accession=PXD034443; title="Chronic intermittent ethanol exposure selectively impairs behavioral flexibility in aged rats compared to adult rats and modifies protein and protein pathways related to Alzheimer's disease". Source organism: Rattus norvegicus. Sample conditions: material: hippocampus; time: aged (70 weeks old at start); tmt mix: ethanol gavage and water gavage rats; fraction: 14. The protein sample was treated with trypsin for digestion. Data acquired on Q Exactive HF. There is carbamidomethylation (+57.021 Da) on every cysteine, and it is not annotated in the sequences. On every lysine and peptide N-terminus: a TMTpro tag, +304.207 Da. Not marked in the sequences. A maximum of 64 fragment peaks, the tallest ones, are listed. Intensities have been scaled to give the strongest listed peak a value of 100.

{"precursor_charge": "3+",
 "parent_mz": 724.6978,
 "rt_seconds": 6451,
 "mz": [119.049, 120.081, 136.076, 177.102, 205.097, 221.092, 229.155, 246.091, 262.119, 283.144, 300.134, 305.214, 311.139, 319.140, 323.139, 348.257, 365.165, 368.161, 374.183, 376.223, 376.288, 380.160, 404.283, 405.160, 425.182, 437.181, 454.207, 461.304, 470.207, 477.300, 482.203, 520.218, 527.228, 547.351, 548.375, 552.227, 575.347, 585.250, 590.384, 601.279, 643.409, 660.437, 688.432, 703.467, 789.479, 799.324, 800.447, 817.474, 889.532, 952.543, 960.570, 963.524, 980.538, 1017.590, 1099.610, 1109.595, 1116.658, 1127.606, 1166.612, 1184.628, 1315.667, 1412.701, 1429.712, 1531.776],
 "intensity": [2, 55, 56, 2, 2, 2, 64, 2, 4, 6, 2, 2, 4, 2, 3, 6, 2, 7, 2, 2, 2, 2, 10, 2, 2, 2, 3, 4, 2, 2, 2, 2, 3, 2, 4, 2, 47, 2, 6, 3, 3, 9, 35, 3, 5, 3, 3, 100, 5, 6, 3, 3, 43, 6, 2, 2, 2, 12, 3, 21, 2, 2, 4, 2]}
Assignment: VGNIEYFGMGGFYGFPL (99%)
Modifications: only the fixed ones | Elemental formula: C99[13C]7H147N19[15N]2O26S | Calculated monoisotopic mass: 2171.0722 Da | Precursor mass error: -0.3 ppm | Bonds covered: 12 of 16 | Protein: Sodium/potassium-transporting ATPase subunit beta-1 (Atp1b1, P07340) | Neutral mass: 2171.072 Da | Termini: one end was not made by the enzyme | Stretches of unproven order: F12-G14, P16-L17
Ions assigned:
| m/z | ion |
|---|---|
| 120.08 | Imm-F |
| 136.08 | Imm-Y |
| 177.10 | FG-CO internal |
| 205.10 | FG internal |
| 221.09 | YG internal |
| 229.16 | y2 |
| 246.09 | GMG internal |
| 262.12 | GGF internal |
| 283.14 | YF-CO internal |
| 305.21 | cleaved tag |
| 311.14 | YF internal |
| 368.16 | YFG internal |
| 376.22 | y3 |
| 376.29 | a1 |
| 404.28 | b1 |
| 425.18 | GGFY internal |
| 461.30 | b2 |
| 547.35 | a3 |
| 575.35 | b3 |
| 660.44 | a4 |
| 688.43 | b4 |
| 789.48 | a5 |
| 800.45 | b5-NH3 |
| 817.47 | b5 |
| 952.54 | a6 |
| 980.54 | b6 |
| 1099.61 | a7 |
| 1109.60 | b7-H2O |
| 1127.61 | b7 |
| 1166.61 | b8-H2O |
| 1184.63 | b8 |
| 1315.67 | b9 |
| 1429.71 | b11 |